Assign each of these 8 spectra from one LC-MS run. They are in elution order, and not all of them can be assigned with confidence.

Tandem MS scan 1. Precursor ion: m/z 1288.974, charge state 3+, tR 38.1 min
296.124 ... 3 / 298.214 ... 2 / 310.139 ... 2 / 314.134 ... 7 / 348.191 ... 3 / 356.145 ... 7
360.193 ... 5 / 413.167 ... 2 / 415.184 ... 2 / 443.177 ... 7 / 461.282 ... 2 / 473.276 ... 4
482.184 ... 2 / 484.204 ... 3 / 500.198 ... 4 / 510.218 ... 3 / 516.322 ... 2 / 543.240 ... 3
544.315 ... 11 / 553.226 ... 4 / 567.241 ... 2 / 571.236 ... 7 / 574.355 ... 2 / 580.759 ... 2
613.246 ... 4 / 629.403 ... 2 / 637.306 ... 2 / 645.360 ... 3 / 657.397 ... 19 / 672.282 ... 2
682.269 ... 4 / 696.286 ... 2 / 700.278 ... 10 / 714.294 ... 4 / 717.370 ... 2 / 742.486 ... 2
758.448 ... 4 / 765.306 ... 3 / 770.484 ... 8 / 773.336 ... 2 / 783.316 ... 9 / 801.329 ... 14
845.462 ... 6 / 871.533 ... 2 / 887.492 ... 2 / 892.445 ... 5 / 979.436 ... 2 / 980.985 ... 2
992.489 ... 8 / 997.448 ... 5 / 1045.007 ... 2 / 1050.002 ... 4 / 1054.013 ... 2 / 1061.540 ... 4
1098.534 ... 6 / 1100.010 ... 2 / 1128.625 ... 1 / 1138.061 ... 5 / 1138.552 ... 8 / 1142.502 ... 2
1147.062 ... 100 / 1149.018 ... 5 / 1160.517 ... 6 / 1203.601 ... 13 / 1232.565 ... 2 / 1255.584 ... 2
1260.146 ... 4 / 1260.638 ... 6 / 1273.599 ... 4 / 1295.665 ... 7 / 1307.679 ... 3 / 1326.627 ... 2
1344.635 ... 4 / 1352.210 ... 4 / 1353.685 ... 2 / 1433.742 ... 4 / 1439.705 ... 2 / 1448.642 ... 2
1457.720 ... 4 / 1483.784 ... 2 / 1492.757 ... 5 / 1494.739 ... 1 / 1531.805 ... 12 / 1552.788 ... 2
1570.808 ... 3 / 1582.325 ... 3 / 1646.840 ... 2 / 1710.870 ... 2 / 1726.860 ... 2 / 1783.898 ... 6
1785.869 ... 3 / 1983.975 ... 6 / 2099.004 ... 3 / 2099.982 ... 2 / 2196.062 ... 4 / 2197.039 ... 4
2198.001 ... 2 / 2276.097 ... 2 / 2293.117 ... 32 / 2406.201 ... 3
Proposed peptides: {"SPEEGAETPVYLALLPPDAEGPHGQFVSEKRVEQW via the M+2 peak": 0.99}
Elemental formula: C174H260N44O56
Calculated mass: 3861.8850 Da
Explained intensity: 85%
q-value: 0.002
Protein's organism: Homo sapiens
Observed mass: 3863.900 Da (M+2 peak)
Peaks accounted for: [(717.370, "y5"), (845.462, "y6"), (1061.540, "y8"), (1307.679, "y10"), (1492.757, "y12"), (1726.860, "y14"), (1783.898, "y15"), (892.445, "y15++"), (1983.975, "y17"), (992.489, "y17++"), (2099.004, "y18"), (1050.002, "y18++"), (2196.062, "y19"), (1098.534, "y19++"), (2293.117, "y20"), (1147.062, "y20++"), (2406.201, "y21"), (1203.601, "y21++"), (1260.146, "y22++"), (1295.665, "y23++"), (1352.210, "y24++"), (1433.742, "y25++"), (1531.805, "y27++"), (1582.325, "y28++"), (1646.840, "y29++"), (1710.870, "y31++"), (314.134, "b3"), (443.177, "b4"), (500.198, "b5"), (571.236, "b6"), (700.278, "b7"), (801.329, "b8"), (997.448, "b10"), (1160.517, "b11"), (1273.599, "b12"), (1344.635, "b13"), (1457.720, "b14"), (1570.808, "b15"), (2276.097, "y20-NH3"), (1138.061, "y20-H2O++"), (1138.552, "y20-NH3++"), (296.124, "b3-H2O"), (482.184, "b5-H2O"), (553.226, "b6-H2O"), (682.269, "b7-H2O"), (783.316, "b8-H2O"), (979.436, "b10-H2O"), (1142.502, "b11-H2O"), (1255.584, "b12-H2O"), (1326.627, "b13-H2O"), (1439.705, "b14-H2O"), (1552.788, "b15-H2O"), (415.184, "a4"), (543.240, "a6"), (672.282, "a7"), (773.336, "a8"), (298.214, "int. LAL"), (310.139, "int. PPD"), (348.191, "int. YLA"), (356.145, "int. PEE"), (360.193, "int. PVY"), (413.167, "int. PEEG"), (473.276, "int. PVYL"), (484.204, "int. PEEGA"), (510.218, "int. PPDAE"), (544.315, "int. PVYLA"), (567.241, "int. PPDAEG"), (613.246, "int. PEEGAE"), (657.397, "int. PVYLAL"), (1260.638, "y22++ 13C")]

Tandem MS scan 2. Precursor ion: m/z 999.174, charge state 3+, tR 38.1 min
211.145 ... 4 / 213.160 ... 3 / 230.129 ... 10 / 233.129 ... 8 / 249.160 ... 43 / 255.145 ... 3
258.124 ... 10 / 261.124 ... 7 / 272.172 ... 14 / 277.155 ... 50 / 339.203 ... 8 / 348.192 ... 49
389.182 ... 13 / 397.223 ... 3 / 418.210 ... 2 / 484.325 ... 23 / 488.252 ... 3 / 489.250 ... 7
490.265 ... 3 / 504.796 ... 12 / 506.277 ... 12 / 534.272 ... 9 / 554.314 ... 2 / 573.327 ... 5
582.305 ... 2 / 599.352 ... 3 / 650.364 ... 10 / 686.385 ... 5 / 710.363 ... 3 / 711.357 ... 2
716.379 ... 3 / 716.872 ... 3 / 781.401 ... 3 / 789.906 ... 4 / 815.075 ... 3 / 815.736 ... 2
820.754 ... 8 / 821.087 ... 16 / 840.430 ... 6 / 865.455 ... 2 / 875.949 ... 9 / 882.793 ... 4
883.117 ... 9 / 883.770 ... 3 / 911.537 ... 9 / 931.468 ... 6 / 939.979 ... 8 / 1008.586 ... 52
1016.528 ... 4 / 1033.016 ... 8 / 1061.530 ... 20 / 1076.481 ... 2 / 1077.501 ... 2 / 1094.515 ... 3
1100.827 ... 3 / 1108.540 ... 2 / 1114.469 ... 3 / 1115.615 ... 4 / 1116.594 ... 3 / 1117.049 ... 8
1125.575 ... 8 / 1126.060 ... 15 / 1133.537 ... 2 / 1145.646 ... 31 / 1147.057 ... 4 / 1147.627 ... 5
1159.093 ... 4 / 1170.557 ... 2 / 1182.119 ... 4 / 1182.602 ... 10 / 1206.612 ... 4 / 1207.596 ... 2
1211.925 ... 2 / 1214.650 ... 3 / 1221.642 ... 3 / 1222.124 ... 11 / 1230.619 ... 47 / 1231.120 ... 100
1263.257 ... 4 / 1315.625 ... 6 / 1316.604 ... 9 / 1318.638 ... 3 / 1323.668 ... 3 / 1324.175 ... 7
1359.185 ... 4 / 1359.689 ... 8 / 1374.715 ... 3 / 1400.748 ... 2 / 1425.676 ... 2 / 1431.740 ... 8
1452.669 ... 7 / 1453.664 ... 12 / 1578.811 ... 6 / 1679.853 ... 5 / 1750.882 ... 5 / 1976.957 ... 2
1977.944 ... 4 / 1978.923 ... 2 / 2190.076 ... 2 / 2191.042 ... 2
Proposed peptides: no confident match
Observed mass: 2994.500 Da

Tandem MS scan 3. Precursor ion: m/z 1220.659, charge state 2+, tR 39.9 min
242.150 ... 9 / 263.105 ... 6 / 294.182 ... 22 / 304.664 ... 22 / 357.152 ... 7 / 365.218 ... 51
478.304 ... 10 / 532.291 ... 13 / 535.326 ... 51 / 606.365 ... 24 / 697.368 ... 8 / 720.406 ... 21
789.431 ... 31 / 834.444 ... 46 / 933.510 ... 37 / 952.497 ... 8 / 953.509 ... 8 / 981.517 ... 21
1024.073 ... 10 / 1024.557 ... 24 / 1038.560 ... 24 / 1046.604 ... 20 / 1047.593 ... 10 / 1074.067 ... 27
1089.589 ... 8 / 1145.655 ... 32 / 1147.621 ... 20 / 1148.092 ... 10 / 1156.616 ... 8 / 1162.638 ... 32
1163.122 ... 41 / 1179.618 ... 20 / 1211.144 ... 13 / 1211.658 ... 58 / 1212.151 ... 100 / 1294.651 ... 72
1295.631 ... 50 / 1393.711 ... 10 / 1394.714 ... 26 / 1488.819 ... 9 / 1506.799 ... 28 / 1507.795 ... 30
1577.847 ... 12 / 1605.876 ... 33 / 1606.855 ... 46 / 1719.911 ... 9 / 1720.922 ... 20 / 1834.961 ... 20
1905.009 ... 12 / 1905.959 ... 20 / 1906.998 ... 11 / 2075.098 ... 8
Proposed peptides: {"DFLRKEYGGLDVLVNNAGIAFK via the M+1 peak": 0.99}
Elemental formula: C112H175N29O32
Calculated mass: 2438.2958 Da
Explained intensity: 71%
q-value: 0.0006
Protein's organism: Homo sapiens
Observed mass: 2439.303 Da (M+1 peak)
Peaks accounted for: [(294.182, "y2"), (365.218, "y3"), (478.304, "y4"), (535.326, "y5"), (606.365, "y6"), (720.406, "y7"), (834.444, "y8"), (933.510, "y9"), (1046.604, "y10"), (1145.655, "y11"), (1162.638, "y21++"), (263.105, "b2"), (532.291, "b4"), (789.431, "b6"), (952.497, "b7"), (1179.618, "b10"), (1294.651, "b11"), (1393.711, "b12"), (697.368, "b12++"), (1506.799, "b13"), (1605.876, "b14"), (1719.911, "b15"), (1905.009, "b17"), (981.517, "b18++"), (2075.098, "b19"), (1024.073, "y19-NH3++"), (1211.144, "precursor-H2O++"), (1211.658, "precursor-NH3++"), (242.150, "int. AGI"), (357.152, "int. NNAG"), (1212.151, "precursor-NH3++ 13C"), (1394.714, "b12 13C"), (1507.795, "b13 13C"), (1720.922, "b15 13C")]

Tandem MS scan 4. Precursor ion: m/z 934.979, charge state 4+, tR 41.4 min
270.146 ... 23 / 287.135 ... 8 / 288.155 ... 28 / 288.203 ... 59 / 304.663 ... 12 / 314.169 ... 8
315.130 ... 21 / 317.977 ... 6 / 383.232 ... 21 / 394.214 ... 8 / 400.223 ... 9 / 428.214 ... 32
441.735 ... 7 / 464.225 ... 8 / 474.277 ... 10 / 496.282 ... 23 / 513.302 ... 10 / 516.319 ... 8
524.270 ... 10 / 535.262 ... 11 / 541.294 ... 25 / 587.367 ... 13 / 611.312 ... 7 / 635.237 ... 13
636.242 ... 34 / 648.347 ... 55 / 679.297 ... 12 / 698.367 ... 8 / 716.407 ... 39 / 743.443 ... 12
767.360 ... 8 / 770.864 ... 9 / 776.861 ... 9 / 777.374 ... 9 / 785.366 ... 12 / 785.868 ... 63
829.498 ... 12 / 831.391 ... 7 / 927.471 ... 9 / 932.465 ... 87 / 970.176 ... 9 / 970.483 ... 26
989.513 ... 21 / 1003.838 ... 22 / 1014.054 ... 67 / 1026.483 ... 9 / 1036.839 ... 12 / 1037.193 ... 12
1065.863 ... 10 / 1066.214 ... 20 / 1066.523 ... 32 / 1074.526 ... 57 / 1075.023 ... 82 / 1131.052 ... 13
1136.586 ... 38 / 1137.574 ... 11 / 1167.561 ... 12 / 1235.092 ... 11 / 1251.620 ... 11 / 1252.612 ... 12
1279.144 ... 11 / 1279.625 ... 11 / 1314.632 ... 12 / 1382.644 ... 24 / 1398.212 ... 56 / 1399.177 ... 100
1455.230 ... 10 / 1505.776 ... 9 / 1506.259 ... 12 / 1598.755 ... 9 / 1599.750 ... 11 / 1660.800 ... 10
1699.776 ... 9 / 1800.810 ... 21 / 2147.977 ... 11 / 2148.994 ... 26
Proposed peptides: {"LAENLSVTLPAASHAIPHLTTSEMDFC[Carbamidomethyl]IELGNKR via the M+1 peak": 0.99}
Elemental formula: C162H263N45O52S2
Calculated mass: 3734.8760 Da
Explained intensity: 48%
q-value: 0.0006
Protein's organism: Escherichia coli
Observed mass: 3735.887 Da (M+1 peak)
Peaks accounted for: [(474.277, "y4"), (587.367, "y5"), (716.407, "y6"), (829.498, "y7"), (989.513, "y8"), (1136.586, "y9"), (1251.620, "y10"), (1382.644, "y11"), (1598.755, "y13"), (1699.776, "y14"), (1800.810, "y15"), (1074.526, "y18++"), (1131.052, "y19++"), (1235.092, "y21++"), (1398.212, "y25++"), (932.465, "y25+++"), (1003.838, "y27+++"), (1036.839, "y28+++"), (1065.863, "y29+++"), (314.169, "b3"), (428.214, "b4"), (541.294, "b5"), (400.223, "y3-NH3"), (524.270, "b5-NH3"), (611.312, "b6-NH3"), (513.302, "a5"), (270.146, "int. SVT-H2O"), (288.155, "int. SVT"), (315.130, "int. AEN"), (464.225, "int. PAASH"), (535.262, "int. PAASHA"), (1075.023, "y18++ 13C"), (1599.750, "y13 13C")]

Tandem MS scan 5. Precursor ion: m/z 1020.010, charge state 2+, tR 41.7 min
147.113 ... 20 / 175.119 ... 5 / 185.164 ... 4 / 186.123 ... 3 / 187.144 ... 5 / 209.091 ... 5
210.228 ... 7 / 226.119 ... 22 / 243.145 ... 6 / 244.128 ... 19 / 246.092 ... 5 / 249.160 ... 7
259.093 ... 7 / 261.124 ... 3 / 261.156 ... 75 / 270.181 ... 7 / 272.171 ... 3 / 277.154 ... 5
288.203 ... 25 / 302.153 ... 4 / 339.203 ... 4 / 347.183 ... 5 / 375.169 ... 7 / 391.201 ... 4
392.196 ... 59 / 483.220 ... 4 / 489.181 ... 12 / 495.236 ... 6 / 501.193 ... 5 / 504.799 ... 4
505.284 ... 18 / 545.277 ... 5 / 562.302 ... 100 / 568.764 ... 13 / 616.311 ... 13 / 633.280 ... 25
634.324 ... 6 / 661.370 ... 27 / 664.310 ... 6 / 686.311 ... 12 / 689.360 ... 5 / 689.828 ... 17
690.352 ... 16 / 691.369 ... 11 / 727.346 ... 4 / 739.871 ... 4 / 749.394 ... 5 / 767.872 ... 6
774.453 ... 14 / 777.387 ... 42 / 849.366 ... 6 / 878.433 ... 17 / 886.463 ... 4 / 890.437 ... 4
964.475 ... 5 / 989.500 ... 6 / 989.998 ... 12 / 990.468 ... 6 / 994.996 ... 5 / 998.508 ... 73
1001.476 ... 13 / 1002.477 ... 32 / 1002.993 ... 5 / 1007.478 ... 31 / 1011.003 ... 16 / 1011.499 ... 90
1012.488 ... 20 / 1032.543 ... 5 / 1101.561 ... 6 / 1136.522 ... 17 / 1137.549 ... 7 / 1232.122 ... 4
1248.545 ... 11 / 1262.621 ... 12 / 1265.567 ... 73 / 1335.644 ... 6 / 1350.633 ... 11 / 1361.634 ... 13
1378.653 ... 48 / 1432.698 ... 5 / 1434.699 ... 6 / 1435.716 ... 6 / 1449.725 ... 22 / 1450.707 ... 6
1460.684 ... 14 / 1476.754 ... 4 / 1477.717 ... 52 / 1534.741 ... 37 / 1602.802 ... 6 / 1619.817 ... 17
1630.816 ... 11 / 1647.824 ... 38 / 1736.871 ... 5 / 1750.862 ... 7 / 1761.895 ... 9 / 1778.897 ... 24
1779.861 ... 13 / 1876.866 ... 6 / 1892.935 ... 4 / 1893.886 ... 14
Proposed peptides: {"[Carbamyl]-FRSETITEEELVGLMNK": 0.60}
Observed mass: 2038.005 Da
Peaks accounted for: [(147.113, "y1"), (261.156, "y2"), (392.196, "y3"), (505.284, "y4"), (562.302, "y5"), (661.370, "y6"), (774.453, "y7"), (1032.543, "y9"), (1262.621, "y11"), (1476.754, "y13"), (347.183, "b2"), (664.310, "b5"), (777.387, "b6"), (878.433, "b7"), (1007.478, "b8"), (1136.522, "b9"), (568.764, "b9++"), (1265.567, "b10"), (633.280, "b10++"), (1378.653, "b11"), (689.828, "b11++"), (1477.717, "b12"), (1534.741, "b13"), (767.872, "b13++"), (1647.824, "b14"), (243.145, "y2-H2O"), (244.128, "y2-NH3"), (375.169, "y3-NH3"), (545.277, "y5-NH3"), (886.463, "y8-NH3"), (495.236, "b8-H2O++"), (1248.545, "b10-NH3"), (1361.634, "b11-NH3"), (1460.684, "b12-NH3"), (749.394, "a6"), (1449.725, "a12"), (1011.003, "precursor-H2O++"), (1011.499, "precursor-NH3++"), (246.092, "int. MN"), (259.093, "int. EE"), (270.181, "int. LVG"), (302.153, "int. GLM"), (489.181, "int. TEEE")]

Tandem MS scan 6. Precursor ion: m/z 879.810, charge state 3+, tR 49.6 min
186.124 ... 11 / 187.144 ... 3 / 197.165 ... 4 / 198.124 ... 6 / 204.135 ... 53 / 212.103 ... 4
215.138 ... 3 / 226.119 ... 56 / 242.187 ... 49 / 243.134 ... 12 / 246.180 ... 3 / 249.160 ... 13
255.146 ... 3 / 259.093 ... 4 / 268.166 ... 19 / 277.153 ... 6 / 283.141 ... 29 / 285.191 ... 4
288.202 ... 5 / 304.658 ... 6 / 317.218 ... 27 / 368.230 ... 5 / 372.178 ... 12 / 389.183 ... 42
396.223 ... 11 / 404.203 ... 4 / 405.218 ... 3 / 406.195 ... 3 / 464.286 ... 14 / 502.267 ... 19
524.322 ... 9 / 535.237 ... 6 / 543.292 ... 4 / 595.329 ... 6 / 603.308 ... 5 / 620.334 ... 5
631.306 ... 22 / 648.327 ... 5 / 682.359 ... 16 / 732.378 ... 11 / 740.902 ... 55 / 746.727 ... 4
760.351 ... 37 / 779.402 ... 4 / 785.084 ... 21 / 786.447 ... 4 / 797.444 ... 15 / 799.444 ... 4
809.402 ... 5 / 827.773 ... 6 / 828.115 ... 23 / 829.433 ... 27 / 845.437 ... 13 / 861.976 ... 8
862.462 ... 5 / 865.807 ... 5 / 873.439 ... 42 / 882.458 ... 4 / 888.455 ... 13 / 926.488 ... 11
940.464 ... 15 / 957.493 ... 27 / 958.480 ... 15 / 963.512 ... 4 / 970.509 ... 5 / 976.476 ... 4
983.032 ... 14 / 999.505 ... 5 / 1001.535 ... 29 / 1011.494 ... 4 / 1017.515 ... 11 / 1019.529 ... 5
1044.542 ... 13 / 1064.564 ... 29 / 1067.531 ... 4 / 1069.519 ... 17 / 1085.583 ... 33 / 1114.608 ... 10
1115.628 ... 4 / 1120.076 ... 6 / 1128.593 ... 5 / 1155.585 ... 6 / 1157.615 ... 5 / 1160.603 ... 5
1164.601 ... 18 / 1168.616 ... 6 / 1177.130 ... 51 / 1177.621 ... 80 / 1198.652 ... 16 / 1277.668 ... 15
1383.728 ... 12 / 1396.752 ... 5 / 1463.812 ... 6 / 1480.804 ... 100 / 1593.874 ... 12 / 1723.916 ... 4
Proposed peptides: {"LK[Carbamyl]PQYLEELPGQLKQFSMFLGK": 0.85}
Elemental formula: C123H193N29O33S
Calculated mass: 2636.4036 Da
Explained intensity: 75%
Protein's organism: Homo sapiens
Observed mass: 2636.408 Da
Peaks accounted for: [(204.135, "y2"), (317.218, "y3"), (464.286, "y4"), (595.329, "y5"), (682.359, "y6"), (829.433, "y7"), (957.493, "y8"), (1085.583, "y9"), (543.292, "y9++"), (1198.652, "y10"), (1383.728, "y12"), (1480.804, "y13"), (740.902, "y13++"), (1593.874, "y14"), (797.444, "y14++"), (861.976, "y15++"), (926.488, "y16++"), (983.032, "y17++"), (1064.564, "y18++"), (1128.593, "y19++"), (1177.130, "y20++"), (785.084, "y20+++"), (285.191, "b2"), (786.447, "b6"), (1044.542, "b8"), (1157.615, "b9"), (186.124, "y2-H2O"), (940.464, "y8-NH3"), (732.378, "y13-NH3++"), (1120.076, "y19-NH3++"), (1168.616, "y20-NH3++"), (268.166, "b2-NH3"), (198.124, "int. PQ-CO"), (215.138, "int. LE-CO"), (226.119, "int. PQ"), (242.187, "int. LK"), (243.134, "int. LE"), (249.160, "int. YL-CO"), (259.093, "int. EE"), (277.153, "int. YL"), (283.141, "int. PGQ"), (372.178, "int. LEE"), (389.183, "int. PQY"), (396.223, "int. LPGQ"), (406.195, "int. YLE"), (502.267, "int. PQYL"), (524.322, "int. PGQLK"), (535.237, "int. YLEE"), (631.306, "int. PQYLE"), (760.351, "int. PQYLEE"), (1177.621, "y20++ 13C")]

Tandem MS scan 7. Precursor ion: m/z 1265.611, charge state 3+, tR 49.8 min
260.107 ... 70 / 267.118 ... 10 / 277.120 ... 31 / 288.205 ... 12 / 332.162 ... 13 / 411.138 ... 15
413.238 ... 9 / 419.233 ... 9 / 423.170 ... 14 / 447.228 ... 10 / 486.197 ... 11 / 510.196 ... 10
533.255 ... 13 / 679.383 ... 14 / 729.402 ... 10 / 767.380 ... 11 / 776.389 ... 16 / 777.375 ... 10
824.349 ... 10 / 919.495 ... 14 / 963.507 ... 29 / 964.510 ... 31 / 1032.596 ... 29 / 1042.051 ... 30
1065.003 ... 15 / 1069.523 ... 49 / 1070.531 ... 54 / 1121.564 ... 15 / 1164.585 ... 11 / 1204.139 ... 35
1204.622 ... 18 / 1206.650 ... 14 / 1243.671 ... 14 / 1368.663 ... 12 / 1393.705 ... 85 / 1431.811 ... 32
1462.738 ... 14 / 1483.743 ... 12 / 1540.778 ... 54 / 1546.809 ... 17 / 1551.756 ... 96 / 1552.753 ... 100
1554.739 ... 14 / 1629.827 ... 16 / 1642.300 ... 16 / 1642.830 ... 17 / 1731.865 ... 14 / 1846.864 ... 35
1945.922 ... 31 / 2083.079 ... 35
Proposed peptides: {"VC[Carbamidomethyl]YSPDFEKLKPEYLEELPTMMQHFSQFLGK via the M+3 peak": 0.50, "VC[Carbamidomethyl]YSPDFEKLKPEYLEELPTMMQ[Deamidated]HFSQFLGK via the M+2 peak": 0.10}
A deamidated peptide is hard to tell from a heavier isotope of the unmodified one.
Observed mass: 3793.811 Da (M+3 peak)
Peaks accounted for (top candidate): [(679.383, "y6"), (963.507, "y8"), (1551.756, "y13"), (776.389, "y13++"), (1846.864, "y30++"), (260.107, "b2"), (423.170, "b3"), (510.196, "b4"), (767.380, "y13-H2O++"), (964.510, "y8 13C"), (1552.753, "y13 13C")]

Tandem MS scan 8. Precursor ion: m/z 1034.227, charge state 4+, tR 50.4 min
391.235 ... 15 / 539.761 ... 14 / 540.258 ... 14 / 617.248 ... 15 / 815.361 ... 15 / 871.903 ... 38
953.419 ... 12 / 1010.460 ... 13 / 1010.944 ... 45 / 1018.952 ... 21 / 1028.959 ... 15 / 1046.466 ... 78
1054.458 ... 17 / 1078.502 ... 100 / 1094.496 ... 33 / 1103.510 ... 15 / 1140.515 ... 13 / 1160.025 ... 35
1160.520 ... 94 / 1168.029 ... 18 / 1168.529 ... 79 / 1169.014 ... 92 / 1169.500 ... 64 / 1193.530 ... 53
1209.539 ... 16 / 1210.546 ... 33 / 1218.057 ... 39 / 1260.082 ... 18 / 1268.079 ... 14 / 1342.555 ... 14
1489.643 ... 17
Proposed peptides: {"TYLN[Deamidated]GDHVTHPDFMLYDALDVVLYM[Oxidation]DPMC[Carbamidomethyl]LDAFPK": 0.70}
Observed mass: 4132.879 Da
Peaks accounted for: [(391.235, "y3"), (1078.502, "y9"), (539.761, "y9++"), (1193.530, "y10"), (815.361, "b14++"), (871.903, "b15++"), (953.419, "b16++"), (1010.944, "b17++"), (1046.466, "b18++"), (1160.520, "b20++"), (1489.643, "y25-NH3++"), (1094.496, "b19-NH3++"), (617.248, "int. PMC[Carbamidomethyl]LD"), (540.258, "y9++ 13C")]

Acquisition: Sampled organism(s): Homo sapiens. Recorded for this sample: material: cell lysate GST pull-down; extract: GST affinity purification, tryptic peptides. Protease: trypsin. The instrument was Q Exactive, and the fragmentation method was HCD.